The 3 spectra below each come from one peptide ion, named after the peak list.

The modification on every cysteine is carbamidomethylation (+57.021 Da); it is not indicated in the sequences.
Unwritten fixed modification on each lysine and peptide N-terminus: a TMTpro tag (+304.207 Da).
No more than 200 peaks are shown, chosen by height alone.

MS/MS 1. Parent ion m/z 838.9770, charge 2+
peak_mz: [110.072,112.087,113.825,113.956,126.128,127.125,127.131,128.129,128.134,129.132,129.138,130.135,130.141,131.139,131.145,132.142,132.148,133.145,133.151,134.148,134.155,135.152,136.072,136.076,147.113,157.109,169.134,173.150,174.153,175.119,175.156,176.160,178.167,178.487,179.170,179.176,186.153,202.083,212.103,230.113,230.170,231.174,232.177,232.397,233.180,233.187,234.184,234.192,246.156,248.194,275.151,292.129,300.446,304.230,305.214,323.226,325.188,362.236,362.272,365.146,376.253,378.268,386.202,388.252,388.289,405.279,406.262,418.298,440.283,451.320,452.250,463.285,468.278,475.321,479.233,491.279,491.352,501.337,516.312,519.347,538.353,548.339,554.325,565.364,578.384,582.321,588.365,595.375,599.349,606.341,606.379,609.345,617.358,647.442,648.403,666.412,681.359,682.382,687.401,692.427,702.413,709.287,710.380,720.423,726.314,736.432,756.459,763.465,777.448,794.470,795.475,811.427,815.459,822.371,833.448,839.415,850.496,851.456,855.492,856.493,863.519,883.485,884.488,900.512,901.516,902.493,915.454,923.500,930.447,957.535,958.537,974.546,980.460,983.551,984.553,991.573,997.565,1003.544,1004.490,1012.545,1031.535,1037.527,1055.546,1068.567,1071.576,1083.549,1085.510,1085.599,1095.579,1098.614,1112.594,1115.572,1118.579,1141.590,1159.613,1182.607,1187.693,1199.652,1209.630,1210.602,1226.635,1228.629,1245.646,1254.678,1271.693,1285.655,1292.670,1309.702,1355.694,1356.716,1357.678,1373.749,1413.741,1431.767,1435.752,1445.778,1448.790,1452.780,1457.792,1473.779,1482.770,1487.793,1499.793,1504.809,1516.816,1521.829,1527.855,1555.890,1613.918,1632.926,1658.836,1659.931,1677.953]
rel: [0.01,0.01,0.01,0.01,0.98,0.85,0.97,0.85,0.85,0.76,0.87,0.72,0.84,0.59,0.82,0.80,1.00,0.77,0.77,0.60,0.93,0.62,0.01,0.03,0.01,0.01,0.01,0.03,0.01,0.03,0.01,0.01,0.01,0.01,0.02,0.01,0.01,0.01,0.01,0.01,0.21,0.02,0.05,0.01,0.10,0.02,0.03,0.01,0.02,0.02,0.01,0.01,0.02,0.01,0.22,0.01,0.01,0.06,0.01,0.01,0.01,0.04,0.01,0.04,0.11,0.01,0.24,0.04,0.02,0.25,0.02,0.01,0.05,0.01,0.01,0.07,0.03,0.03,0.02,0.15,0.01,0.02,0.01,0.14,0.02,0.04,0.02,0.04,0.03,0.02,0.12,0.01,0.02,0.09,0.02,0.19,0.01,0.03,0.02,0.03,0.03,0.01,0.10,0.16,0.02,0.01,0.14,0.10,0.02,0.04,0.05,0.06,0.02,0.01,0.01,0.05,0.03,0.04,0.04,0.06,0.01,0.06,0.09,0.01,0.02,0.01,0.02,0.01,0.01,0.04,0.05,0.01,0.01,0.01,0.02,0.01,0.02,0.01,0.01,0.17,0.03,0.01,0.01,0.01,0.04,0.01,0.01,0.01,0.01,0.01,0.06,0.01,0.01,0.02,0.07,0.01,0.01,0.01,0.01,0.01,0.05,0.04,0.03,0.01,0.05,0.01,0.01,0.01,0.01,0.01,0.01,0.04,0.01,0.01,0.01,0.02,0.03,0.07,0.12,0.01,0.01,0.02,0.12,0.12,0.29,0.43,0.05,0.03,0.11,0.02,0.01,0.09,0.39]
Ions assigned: 451.320 is y1+ +K | 565.364 is y2+ +N | 666.412 is y3+ +T | 794.470 is y4+ +Q | 957.535 is y5+ +Y | 1071.576 is y6+ +N | 1271.693 is y8+ +LS | 406.262 is b1+ +T | 519.347 is b2+ +L | 606.379 is b3+ +S | 720.423 is b4+ +N | 883.485 is b5+ +Y | 1112.594 is b7+ +QT | 1226.635 is b8+ +N | 548.339 is y2-NH3+ | 648.403 is y3-H2O+ | 777.448 is y4-NH3+ | 1141.590 is y7-NH3+ | 501.337 is b2-H2O+ | 588.365 is b3-H2O+ | 702.413 is b4-H2O+ | 378.268 is a1+ | 491.352 is a2+ | 578.384 is a3+ | 692.427 is a4+ | 855.492 is a5+ | 365.146 is int SNY | 136.076 is immonium Y | 305.214 is cleaved tag | 126.128 is tag reporter | 127.125 is tag reporter | 127.131 is tag reporter | 128.129 is tag reporter | 128.134 is tag reporter | 129.132 is tag reporter | 129.138 is tag reporter | 130.135 is tag reporter | 130.141 is tag reporter | 131.139 is tag reporter | 131.145 is tag reporter | 132.142 is tag reporter | 132.148 is tag reporter | 133.145 is tag reporter | 133.151 is tag reporter | 134.148 is tag reporter | 134.155 is tag reporter | 135.152 is tag reporter
Proposed sequence: TLSNYQTNK
Reliability: 99%
Close rivals: -
Matched intensity: 77%
Protein: Cystatin-B (CSTB, P04080)
Order not fixed by the main ion series: none

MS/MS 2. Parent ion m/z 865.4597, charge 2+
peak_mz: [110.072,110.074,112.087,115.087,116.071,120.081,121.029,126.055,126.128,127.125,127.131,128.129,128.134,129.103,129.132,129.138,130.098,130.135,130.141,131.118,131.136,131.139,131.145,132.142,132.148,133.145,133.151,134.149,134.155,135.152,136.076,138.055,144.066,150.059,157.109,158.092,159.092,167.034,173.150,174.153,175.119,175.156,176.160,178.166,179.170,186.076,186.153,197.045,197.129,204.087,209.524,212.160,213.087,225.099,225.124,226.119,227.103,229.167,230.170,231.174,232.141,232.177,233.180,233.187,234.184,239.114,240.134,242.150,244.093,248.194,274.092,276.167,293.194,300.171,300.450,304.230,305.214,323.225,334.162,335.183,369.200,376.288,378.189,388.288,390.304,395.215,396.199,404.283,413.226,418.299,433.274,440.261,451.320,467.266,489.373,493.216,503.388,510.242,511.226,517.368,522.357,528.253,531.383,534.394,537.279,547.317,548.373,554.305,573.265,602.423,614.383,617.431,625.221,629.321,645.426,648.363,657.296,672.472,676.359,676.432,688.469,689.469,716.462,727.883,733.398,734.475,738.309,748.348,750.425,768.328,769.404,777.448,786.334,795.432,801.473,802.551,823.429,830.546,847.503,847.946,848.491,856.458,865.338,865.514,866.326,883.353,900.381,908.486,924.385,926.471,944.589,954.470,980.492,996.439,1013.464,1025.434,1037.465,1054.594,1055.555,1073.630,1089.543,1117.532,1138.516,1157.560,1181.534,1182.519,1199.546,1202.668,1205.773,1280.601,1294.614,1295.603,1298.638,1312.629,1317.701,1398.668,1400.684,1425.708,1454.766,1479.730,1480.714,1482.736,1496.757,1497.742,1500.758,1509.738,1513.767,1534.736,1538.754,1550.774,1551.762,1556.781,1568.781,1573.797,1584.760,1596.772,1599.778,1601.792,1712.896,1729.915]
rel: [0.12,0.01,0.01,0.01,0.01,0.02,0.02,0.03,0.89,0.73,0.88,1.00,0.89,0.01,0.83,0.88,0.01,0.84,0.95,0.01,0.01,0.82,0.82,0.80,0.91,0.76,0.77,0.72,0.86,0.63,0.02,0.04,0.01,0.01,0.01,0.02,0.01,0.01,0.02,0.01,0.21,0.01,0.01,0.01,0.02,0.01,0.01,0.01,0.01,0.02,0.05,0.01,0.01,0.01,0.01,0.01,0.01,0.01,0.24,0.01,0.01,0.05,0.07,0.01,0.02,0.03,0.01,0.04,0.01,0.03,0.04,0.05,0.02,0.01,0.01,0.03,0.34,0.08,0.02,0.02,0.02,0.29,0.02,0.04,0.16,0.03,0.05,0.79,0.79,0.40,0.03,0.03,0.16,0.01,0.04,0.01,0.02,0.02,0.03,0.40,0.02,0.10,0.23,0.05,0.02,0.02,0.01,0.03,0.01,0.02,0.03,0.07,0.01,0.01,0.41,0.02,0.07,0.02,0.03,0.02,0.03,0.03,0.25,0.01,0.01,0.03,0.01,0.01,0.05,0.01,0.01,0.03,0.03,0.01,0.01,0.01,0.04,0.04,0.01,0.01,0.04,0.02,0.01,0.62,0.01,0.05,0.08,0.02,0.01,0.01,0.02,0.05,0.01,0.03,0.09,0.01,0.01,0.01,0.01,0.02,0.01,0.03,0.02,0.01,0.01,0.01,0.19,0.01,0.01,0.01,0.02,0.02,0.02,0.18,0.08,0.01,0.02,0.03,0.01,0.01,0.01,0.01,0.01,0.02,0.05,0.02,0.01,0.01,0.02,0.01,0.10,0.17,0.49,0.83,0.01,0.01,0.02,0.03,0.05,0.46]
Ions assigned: 175.119 is y1+ +R | 276.167 is y2+ +T | 413.226 is y3+ +H | 528.253 is y4+ +D | 657.296 is y5+ +E | 786.334 is y6+ +E | 900.381 is y7+ +N | 1013.464 is y8+ +I | 1199.546 is y9+ +W | 1312.629 is y10+ +I | 418.299 is b1+ +L | 531.383 is b2+ +I | 830.546 is b4+ +WI | 944.589 is b5+ +N | 1073.630 is b6+ +E | 1202.668 is b7+ +E | 1317.701 is b8+ +D | 1454.766 is b9+ +H | 727.883 is b9++ | 157.109 is y1-H2O+ | 158.092 is y1-NH3+ | 395.215 is y3-H2O+ | 396.199 is y3-NH3+ | 510.242 is y4-H2O+ | 511.226 is y4-NH3+ | 768.328 is y6-H2O+ | 883.353 is y7-NH3+ | 996.439 is y8-NH3+ | 1181.534 is y9-H2O+ | 1182.519 is y9-NH3+ | 1294.614 is y10-H2O+ | 1295.603 is y10-NH3+ | 769.404 is b10-H2O++ | 390.304 is a1+ | 503.388 is a2+ | 689.469 is a3+ | 802.551 is a4+ | 856.458 is p-H2O++ | 1729.915 is p+ | 110.072 is immonium H | 112.087 is immonium R-NH3 | 159.092 is immonium W | 305.214 is cleaved tag | 126.128 is tag reporter | 127.125 is tag reporter | 127.131 is tag reporter | 128.129 is tag reporter | 128.134 is tag reporter | 129.132 is tag reporter | 129.138 is tag reporter | 130.135 is tag reporter | 130.141 is tag reporter | 131.136 is tag reporter | 131.139 is tag reporter | 131.145 is tag reporter | 132.142 is tag reporter | 132.148 is tag reporter | 133.145 is tag reporter | 133.151 is tag reporter | 134.149 is tag reporter | 134.155 is tag reporter | 135.152 is tag reporter
Proposed sequence: LIWINEEDHTR
Reliability: 99%
Close rivals: -
Matched intensity: 73%
Protein: Creatine kinase S-type, mitochondrial (CKMT2, P17540)
Order not fixed by the main ion series: none

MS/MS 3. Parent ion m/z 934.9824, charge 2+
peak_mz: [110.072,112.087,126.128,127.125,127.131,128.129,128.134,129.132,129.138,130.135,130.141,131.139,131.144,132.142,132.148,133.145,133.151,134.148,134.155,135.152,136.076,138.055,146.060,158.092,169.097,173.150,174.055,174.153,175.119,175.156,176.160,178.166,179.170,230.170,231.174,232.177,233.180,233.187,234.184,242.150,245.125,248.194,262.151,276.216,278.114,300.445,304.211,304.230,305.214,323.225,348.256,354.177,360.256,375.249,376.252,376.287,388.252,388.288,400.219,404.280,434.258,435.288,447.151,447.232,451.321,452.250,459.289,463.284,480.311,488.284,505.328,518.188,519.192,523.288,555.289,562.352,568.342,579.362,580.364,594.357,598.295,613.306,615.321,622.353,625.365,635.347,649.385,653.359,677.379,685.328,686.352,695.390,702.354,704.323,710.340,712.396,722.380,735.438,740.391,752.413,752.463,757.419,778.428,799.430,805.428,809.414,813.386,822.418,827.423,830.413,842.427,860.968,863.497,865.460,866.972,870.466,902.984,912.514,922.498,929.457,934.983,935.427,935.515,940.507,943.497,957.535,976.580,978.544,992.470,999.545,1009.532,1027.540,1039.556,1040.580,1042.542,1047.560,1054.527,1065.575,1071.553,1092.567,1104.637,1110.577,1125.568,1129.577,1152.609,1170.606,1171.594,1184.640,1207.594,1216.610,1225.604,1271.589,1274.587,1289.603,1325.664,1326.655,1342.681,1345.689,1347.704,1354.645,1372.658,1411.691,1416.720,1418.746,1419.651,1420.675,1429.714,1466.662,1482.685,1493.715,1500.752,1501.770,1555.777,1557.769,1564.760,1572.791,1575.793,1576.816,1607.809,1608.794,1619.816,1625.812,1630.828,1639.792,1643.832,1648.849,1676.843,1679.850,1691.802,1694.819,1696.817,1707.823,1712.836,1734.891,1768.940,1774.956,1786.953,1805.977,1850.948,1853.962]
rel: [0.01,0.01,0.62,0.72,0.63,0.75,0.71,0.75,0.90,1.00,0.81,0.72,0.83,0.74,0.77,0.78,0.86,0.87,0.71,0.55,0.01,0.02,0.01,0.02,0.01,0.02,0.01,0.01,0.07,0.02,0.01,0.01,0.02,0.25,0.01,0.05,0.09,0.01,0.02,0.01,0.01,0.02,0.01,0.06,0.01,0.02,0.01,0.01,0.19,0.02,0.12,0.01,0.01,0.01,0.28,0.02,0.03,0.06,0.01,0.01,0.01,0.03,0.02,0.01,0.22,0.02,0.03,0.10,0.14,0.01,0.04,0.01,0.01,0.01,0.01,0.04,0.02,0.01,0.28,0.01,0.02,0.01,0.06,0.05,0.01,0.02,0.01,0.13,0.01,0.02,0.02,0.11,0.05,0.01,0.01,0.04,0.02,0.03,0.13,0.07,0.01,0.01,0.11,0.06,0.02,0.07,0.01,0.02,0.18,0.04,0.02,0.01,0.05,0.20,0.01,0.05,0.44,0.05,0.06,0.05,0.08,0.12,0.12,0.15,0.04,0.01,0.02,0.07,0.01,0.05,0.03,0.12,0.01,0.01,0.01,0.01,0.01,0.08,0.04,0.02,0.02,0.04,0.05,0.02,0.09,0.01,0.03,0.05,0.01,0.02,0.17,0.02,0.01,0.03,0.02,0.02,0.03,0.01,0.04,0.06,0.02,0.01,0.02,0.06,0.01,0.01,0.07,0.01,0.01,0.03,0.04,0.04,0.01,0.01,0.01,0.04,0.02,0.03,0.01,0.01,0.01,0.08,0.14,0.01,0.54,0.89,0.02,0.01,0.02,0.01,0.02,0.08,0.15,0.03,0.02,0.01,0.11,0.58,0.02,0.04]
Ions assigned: 451.321 is y1+ +K | 580.364 is y2+ +E | 695.390 is y3+ +D | 842.427 is y4+ +M(ox) | 929.457 is y5+ +S | 1042.542 is y6+ +L | 1129.577 is y7+ +S | 1216.610 is y8+ +S | 1493.715 is y10+ +SW(kyn) | 376.252 is b1+ +A | 463.284 is b2+ +S | 653.359 is b3+ +W(kyn) | 740.391 is b4+ +S | 827.423 is b5+ +S | 940.507 is b6+ +L | 1027.540 is b7+ +S | 1289.603 is b9+ +M(ox)D | 562.352 is y2-H2O+ | 677.379 is y3-H2O+ | 778.428 is y4-CH4SO+ | 865.460 is y5-CH4SO+ | 978.544 is y6-CH4SO+ | 1065.575 is y7-CH4SO+ | 1152.609 is y8-CH4SO+ | 1342.681 is y9-CH4SO+ | 1429.714 is y10-CH4SO+ | 635.347 is b3-H2O+ | 722.380 is b4-H2O+ | 809.414 is b5-H2O+ | 922.498 is b6-H2O+ | 1009.532 is b7-H2O+ | 1110.577 is b8-CH4SO+ | 1225.604 is b9-CH4SO+ | 1271.589 is b9-H2O+ | 1354.645 is b10-CH4SO+ | 348.256 is a1+ | 435.288 is a2+ | 625.365 is a3+ | 712.396 is a4+ | 799.430 is a5+ | 912.514 is a6+ | 999.545 is a7+ | 902.984 is p-CH4SO++ | 934.983 is p++ | 305.214 is cleaved tag | 126.128 is tag reporter | 127.125 is tag reporter | 127.131 is tag reporter | 128.129 is tag reporter | 128.134 is tag reporter | 129.132 is tag reporter | 129.138 is tag reporter | 130.135 is tag reporter | 130.141 is tag reporter | 131.139 is tag reporter | 131.144 is tag reporter | 132.142 is tag reporter | 132.148 is tag reporter | 133.145 is tag reporter | 133.151 is tag reporter | 134.148 is tag reporter | 134.155 is tag reporter | 135.152 is tag reporter
Proposed sequence: ASW(kyn)SSLSM(ox)DEK
Reliability: 90%
Close rivals: -
Matched intensity: 75%
Protein: Cytochrome c oxidase subunit 4 isoform 1, mitochondrial (COX4I1, P13073)
Order not fixed by the main ion series: none

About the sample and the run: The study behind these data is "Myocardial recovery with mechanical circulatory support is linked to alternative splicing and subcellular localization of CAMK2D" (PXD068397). Species of origin: Homo sapiens. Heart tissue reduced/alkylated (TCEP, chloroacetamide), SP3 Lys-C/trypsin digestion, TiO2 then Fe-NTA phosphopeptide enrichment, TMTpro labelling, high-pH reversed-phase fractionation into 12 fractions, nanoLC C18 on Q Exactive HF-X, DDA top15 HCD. Enzyme used for proteolysis: trypsin. Mass spectrometer: Q Exactive HF-X. Fragments with a clear isotope pattern were recalculated as singly charged ions.